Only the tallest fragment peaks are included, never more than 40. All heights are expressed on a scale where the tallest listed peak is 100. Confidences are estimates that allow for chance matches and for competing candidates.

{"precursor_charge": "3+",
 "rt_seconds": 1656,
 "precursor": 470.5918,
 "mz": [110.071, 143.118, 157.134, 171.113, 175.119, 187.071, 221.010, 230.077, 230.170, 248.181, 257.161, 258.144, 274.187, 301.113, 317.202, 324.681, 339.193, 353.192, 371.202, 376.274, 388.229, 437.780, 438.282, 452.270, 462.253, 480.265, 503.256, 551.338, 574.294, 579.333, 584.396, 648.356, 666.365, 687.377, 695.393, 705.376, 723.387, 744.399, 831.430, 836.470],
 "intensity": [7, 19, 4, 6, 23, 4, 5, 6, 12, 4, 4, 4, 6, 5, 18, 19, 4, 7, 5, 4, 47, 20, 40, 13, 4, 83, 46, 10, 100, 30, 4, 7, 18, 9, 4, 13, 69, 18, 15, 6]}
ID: [TMT6plex]-SYVSGLADNVR (prob. 99%)
Error: +1.6 ppm
Explained intensity: 84%
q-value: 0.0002
Protein's organism: Oceanidesulfovibrio marinus
Measured neutral mass: 1408.754 Da
Ions assigned: 574.294 = y5, 480.265 = b2, 723.387 = b5, 388.229 = y3, 503.256 = y4, 579.333 = b3, 175.119 = y1, 143.118 = GL-CO internal, 317.202 = b1, 666.365 = b4, 744.399 = y7, 831.430 = y8, 452.270 = a2, 705.376 = b5-H2O, 230.170 = cleaved tag, 551.338 = a3, 687.377 = y6, 648.356 = b4-H2O, 171.113 = GL internal, 274.187 = y2, 230.077 = DN internal, 836.470 = b6, 301.113 = ADN internal, 371.202 = y3-NH3, 257.161 = y2-NH3, 258.144 = SGL internal, 462.253 = b2-H2O, 187.071 = AD internal, 695.393 = a5

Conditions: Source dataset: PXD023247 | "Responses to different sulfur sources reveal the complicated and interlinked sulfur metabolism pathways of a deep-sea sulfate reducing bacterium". Sample source (organism): Oceanidesulfovibrio marinus. Enzyme used for proteolysis: trypsin. The instrument in this experiment was Q Exactive Plus; ions were fragmented by HCD.